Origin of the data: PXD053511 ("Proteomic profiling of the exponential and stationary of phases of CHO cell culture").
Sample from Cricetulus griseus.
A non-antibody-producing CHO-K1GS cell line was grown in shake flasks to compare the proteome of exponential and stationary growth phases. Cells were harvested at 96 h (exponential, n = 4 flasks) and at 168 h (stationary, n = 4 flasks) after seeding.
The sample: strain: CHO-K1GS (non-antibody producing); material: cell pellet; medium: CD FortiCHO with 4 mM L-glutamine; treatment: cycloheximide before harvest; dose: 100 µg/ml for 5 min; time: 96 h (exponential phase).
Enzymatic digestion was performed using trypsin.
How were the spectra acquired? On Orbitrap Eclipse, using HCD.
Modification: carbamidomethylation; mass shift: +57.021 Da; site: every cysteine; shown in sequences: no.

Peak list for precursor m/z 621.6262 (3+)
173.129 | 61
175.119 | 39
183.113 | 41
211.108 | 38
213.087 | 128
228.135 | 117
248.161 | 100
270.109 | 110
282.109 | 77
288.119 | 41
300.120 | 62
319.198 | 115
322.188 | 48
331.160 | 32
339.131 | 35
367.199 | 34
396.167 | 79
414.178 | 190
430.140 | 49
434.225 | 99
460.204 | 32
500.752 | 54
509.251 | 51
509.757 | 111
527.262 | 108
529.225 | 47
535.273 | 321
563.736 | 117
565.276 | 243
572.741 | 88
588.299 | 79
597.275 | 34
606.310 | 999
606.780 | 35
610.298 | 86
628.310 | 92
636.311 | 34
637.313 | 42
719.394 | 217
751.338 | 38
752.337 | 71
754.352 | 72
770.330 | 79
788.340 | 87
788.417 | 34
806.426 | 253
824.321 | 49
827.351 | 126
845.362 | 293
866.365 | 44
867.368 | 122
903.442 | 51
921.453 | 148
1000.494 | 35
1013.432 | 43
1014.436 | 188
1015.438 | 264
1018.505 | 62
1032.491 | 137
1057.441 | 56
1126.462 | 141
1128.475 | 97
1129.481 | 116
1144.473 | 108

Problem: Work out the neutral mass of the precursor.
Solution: Using (m/z − 1.00728) × 3, the mass is 1861.857 Da.

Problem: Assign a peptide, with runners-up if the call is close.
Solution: EFHITCGPDSLATDATK, 0.99

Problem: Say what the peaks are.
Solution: 606.310 -> y6, 535.273 -> y5, 845.362 -> b7, 806.426 -> y8, 719.394 -> y7, 414.178 -> b3, 921.453 -> y9, 1126.462 -> b10-H2O, 213.087 -> int. PD, 827.351 -> b7-H2O, 563.736 -> b10-H2O++, 319.198 -> y3, 509.757 -> y10++, 270.109 -> int. GPD, 527.262 -> b4, 1144.473 -> b10, 248.161 -> y2, 434.225 -> y4, 628.310 -> b5, 572.741 -> b10++, 788.340 -> b6, 610.298 -> b5-H2O, 588.299 -> y6-H2O, 396.167 -> b3-H2O, 770.330 -> b6-H2O, 282.109 -> int. PDS-H2O, 1018.505 -> y10, 300.120 -> int. PDS, 1057.441 -> b9, 500.752 -> y10-H2O++, 903.442 -> y9-H2O, 509.251 -> b4-H2O, 430.140 -> int. CGPD, 529.225 -> b9++, 288.119 -> int. ATD, 1000.494 -> y10-H2O, 788.417 -> y8-H2O

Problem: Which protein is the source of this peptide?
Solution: Presequence protease, mitochondrial (H671_3g9259, A0A061IG89), residues 308 to 324; it is shared, with other genes numbering 1.

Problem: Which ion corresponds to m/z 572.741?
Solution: You are looking at b10++ at m/z 572.741, which corresponds to the first 10 residues (EFHITCGPDS), charge 2+.